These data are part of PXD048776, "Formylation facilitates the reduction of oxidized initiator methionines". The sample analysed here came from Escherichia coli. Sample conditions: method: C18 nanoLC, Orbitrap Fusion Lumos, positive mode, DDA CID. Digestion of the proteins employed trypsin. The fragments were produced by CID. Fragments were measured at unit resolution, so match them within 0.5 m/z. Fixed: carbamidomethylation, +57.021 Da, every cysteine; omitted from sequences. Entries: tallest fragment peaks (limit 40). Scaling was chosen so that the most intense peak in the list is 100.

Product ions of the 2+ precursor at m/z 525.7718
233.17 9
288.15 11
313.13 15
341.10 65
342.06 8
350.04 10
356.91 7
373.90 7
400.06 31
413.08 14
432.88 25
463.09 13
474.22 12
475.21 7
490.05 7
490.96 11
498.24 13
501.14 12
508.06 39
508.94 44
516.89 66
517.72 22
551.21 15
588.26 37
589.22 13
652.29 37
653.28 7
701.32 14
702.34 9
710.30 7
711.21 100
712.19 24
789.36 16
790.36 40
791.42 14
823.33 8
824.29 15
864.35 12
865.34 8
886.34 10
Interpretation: ADYLNWLR (confidence 0.99)
Mods: none
Matched intensity: 27%
Taxon: Escherichia coli
Ions assigned:
288.15,y2+
474.22,y3+
588.26,y4+
701.32,y5+
864.35,y6+
432.88,y6++
490.05,y7++
350.04,b3+
463.09,b4+
516.89,precursor-H2O++
589.22,y4+ isotope
865.34,y6+ isotope